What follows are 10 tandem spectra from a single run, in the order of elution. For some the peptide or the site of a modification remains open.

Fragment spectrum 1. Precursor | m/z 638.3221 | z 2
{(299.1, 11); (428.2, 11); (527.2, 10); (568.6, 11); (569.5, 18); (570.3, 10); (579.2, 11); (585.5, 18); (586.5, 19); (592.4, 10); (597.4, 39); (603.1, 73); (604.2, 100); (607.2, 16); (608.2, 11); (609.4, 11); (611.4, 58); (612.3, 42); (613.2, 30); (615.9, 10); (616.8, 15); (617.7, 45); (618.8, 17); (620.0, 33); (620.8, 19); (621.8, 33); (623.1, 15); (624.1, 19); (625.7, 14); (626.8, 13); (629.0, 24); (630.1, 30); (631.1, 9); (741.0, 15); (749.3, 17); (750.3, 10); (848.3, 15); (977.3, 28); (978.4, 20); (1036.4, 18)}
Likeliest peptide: [+57.0215]-IQEVDAQM[+15.9949]LR (30%); other (70%)
Fragment matches: 749.3 y6, 848.3 y7 +V, 977.3 y8 +E, 299.1 b2 +[+57.0215]-IQ, 428.2 b3 +E, 527.2 b4 +V, 750.3 y6 isotope, 978.4 y8 isotope

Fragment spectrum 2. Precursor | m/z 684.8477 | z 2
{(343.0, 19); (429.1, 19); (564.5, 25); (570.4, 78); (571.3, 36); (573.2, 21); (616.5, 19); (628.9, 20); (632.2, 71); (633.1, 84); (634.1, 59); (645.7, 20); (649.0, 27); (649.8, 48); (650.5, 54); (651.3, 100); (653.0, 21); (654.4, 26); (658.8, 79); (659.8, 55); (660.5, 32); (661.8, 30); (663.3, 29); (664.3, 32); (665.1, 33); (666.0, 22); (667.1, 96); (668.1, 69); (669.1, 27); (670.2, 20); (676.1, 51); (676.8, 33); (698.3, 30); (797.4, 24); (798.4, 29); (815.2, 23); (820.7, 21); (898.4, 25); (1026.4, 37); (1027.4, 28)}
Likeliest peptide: NDIGATVH[+57.0215]ELSR (25%); NDIGATVHE[+57.0215]LSR (10%); other (65%)
The doubt is over which residue is modified.
Fragment matches, assuming the first: 698.3 y5, 797.4 y6 +V, 898.4 y7 +T, 1026.4 y9 +GA, 570.4 y10²⁺ +I, 343.0 b3 +NDI, 654.4 b7-NH3, 676.1 parent-H2O²⁺, 1027.4 y9 isotope

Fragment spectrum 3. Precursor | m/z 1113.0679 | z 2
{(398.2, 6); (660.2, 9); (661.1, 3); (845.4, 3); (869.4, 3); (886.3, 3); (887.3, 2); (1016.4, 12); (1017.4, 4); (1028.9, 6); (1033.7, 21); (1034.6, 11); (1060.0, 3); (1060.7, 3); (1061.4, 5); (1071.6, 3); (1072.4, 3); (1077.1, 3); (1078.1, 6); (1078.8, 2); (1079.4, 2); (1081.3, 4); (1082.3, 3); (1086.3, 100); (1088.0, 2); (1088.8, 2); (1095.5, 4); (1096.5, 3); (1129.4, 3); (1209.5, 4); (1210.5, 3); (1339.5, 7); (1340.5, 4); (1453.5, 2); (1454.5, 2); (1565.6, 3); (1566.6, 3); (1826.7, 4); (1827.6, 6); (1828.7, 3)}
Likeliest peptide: [+57.0215]-GQILTMANPIIGNGGAPDTTAR (30%); other (70%)
Fragment matches: 660.2 y6, 845.4 y9 +GGA, 1016.4 y11 +GN, 1129.4 y12 +I, 1339.5 y14 +PI, 1453.5 y15 +N, 886.3 b8, 1096.5 b10 +PI, 1209.5 b11 +I, 1565.6 b16, 869.4 b8-NH3, 1079.4 b10-NH3, 661.1 y6 isotope, 1017.4 y11 isotope, 1210.5 b11 isotope, 1340.5 y14 isotope, 1454.5 y15 isotope, 1566.6 b16 isotope

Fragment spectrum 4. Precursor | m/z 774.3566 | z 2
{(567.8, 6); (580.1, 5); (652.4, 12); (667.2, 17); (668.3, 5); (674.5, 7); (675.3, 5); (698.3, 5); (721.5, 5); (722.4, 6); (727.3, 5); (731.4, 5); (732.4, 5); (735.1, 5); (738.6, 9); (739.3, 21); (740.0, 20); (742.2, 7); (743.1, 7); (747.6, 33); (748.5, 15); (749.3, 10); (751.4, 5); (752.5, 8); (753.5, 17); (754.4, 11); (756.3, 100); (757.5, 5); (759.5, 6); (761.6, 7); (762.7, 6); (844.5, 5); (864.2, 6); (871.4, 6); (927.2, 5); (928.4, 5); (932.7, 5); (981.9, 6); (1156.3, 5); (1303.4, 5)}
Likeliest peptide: LMFNDFLSSSSD[+57.0215]K (35%); other (65%)
Fragment matches: 580.1 y5, 667.2 y6 +S, 652.4 y11²⁺, 751.4 b6-NH3, 668.3 y6 isotope

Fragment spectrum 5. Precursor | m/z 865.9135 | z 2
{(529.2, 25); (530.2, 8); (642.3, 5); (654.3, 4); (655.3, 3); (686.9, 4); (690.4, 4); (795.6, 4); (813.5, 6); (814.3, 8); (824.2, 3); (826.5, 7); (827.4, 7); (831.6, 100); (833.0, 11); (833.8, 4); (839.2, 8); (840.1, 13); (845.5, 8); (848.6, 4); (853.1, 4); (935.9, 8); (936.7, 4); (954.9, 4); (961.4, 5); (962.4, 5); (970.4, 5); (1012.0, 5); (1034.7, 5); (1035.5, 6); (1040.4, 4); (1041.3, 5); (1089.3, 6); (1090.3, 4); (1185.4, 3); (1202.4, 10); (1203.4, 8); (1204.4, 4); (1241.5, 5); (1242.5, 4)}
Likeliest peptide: [+57.0215]-GFYYLMQELPQER (30%); other (70%)
Fragment matches: 529.2 y4, 642.3 y5 +L, 1089.3 b8, 1202.4 b9 +L, 814.3 b6-H2O, 1185.4 b9-NH3, 530.2 y4 isotope, 1090.3 b8 isotope, 1203.4 b9 isotope

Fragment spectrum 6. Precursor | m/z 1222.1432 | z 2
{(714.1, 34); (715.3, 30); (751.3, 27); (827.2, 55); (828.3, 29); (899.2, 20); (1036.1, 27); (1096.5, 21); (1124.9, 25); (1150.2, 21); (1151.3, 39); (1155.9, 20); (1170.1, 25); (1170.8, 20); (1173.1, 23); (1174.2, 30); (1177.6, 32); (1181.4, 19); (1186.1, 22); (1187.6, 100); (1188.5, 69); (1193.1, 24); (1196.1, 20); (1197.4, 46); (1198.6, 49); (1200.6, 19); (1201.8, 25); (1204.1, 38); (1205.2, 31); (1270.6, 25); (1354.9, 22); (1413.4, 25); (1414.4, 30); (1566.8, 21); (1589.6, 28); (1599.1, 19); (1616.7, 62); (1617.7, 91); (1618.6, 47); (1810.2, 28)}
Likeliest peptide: no reliable match

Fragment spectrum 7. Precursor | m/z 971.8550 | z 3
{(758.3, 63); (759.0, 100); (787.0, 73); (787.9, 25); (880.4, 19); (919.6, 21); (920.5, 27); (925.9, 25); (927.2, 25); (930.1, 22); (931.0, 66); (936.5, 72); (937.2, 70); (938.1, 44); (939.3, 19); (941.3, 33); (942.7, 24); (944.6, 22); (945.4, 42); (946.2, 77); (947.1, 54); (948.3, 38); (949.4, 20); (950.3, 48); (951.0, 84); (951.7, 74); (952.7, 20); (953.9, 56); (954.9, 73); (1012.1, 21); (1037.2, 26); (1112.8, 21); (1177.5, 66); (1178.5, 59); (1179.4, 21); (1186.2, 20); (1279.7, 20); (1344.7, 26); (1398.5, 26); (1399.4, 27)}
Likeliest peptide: [+57.0215]-IGEWELIQESGVPLKPLFGPGYTGIR (35%); other (65%)
Fragment matches: 1177.5 y11, 758.3 y14²⁺ +PLK, 944.6 y18²⁺, 1186.2 y22²⁺, 1398.5 b12, 1112.8 y21-H2O²⁺, 880.4 b7-H2O or y17²⁺, 1178.5 y11 isotope, 1399.4 b12 isotope

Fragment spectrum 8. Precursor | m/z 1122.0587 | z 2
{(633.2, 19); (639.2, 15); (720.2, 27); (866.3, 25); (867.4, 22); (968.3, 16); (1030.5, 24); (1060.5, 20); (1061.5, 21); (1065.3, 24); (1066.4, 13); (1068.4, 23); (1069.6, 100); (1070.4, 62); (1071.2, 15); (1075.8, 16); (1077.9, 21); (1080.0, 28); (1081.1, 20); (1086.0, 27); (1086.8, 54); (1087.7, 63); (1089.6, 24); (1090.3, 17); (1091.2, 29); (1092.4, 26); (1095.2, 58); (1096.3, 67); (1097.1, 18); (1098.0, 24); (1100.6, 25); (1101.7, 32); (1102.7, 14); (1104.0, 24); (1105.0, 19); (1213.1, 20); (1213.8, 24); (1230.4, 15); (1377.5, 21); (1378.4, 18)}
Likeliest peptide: [+57.0215]-ILQNIQVFDFTFSPEEMK (35%); other (65%)
Fragment matches: 633.2 y5, 720.2 y6 +S, 968.3 y8 +TF, 1230.4 y10 +DF, 1377.5 y11 +F, 639.2 b5, 866.3 b7 +QV, 1378.4 y11 isotope

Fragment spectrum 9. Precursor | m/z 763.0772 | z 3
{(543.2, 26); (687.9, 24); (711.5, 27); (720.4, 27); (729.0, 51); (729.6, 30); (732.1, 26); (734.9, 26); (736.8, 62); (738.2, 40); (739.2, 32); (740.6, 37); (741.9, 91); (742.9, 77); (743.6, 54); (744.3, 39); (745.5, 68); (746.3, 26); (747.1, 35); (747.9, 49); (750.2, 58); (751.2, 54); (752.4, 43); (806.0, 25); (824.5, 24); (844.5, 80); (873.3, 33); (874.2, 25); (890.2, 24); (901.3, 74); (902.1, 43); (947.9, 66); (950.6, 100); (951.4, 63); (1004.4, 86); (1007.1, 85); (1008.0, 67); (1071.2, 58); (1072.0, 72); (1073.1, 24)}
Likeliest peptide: [+57.0215]-RDVDFEAIWGAVRDIVLQK (30%); other (70%)
Fragment matches: 734.9 y13²⁺, 873.3 y15²⁺ +FE, 543.2 b4, 890.2 b7 +FEA, 844.5 b14²⁺, 901.3 b15²⁺ +I, 950.6 b16²⁺ +V, 1007.1 b17²⁺ +L, 1071.2 b18²⁺ +Q

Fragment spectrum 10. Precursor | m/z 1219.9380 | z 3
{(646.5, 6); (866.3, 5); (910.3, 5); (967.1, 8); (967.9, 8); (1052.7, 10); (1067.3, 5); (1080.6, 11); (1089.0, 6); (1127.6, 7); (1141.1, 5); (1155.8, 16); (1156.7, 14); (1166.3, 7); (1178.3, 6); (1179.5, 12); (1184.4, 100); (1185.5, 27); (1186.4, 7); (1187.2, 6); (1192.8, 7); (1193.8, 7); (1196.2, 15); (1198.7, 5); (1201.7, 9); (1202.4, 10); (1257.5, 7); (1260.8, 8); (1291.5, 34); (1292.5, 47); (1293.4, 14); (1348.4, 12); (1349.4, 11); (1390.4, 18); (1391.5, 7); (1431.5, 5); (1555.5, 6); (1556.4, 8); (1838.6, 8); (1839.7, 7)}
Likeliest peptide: [+57.0215]-LGGDNTQLEAAEWLGLLGDEQVPQAESIVDAFSK (25%); other (75%)
Fragment matches: 866.3 y8, 1291.5 y12, 1390.4 y13 +V, 910.3 y17²⁺, 967.1 y18²⁺ +L, 1201.7 y22²⁺, 1127.6 b11, 1555.5 b14 +EWL, 1838.6 b17 +GLL, 1184.4 b22²⁺, 1292.5 y24-H2O²⁺, 1391.5 y13 isotope, 1839.7 b17 isotope

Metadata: Experimental condition: material: liver. Proteolysis: trypsin. Frag. method: CID. Fragment m/z values are accurate only to about 0.5.